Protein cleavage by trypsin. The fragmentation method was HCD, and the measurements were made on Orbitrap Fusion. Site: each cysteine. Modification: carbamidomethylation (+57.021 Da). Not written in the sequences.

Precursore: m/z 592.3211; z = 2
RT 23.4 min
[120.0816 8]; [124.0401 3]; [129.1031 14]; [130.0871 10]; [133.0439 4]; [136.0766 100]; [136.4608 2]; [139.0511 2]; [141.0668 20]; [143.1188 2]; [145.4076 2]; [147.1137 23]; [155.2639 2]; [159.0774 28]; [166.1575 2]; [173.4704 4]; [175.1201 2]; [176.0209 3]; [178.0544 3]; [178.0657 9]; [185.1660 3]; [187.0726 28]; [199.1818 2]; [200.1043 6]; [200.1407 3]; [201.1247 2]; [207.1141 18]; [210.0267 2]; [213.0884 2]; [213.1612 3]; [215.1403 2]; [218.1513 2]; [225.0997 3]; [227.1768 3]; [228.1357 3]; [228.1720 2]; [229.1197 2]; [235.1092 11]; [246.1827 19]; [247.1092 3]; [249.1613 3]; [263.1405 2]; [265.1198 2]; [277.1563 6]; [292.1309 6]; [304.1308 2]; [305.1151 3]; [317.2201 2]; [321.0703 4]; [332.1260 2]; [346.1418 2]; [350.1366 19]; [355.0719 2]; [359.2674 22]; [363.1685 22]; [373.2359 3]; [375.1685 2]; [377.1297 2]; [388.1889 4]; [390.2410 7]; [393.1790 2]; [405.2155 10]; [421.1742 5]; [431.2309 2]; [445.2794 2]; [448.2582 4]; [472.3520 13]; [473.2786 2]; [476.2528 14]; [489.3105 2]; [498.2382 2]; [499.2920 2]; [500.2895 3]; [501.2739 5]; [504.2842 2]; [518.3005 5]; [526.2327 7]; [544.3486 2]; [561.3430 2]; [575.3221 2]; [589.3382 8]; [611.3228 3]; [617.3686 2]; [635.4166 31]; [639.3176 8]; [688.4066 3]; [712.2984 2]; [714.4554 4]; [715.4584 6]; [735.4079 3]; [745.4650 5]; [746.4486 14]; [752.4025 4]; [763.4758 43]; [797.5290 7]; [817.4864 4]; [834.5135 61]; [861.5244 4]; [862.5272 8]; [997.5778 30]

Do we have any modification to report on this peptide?
Modifications to report: none.

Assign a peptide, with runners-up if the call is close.
GEYAQYIIVK
Confidence: 99%

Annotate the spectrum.
mz,ion
136.0766,imm(Y)
834.5135,y7
763.4758,y6
635.4166,y5
997.5778,y8
187.0726,b2
159.0774,a2
147.1137,y1
359.2674,y3
363.1685,int. YAQ
350.1366,b3
246.1827,y2
207.1141,int. YA-CO
746.4486,y6-NH3
476.2528,int. AQYI
129.1031,y1-H2O
472.3520,y4
235.1092,int. YA
405.2155,int. QYI
130.0871,y1-NH3
526.2327,int. YAQY
390.2410,int. YII
200.1043,int. AQ
277.1563,int. YI
292.1309,int. QY
518.3005,int. QYII
421.1742,b4
817.4864,y7-NH3
249.1613,int. YI-CO
185.1660,int. IV-CO
227.1768,int. II
213.1612,int. IV
393.1790,a4
499.2920,y8 2+
332.1260,b3-H2O
489.3105,int. YIIV
228.1720,y2-H2O
199.1818,int. II-CO
712.2984,b6

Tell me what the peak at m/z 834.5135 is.
For m/z 834.5135, the assignment is y7: the last 7 residues (AQYIIVK), charge 1+.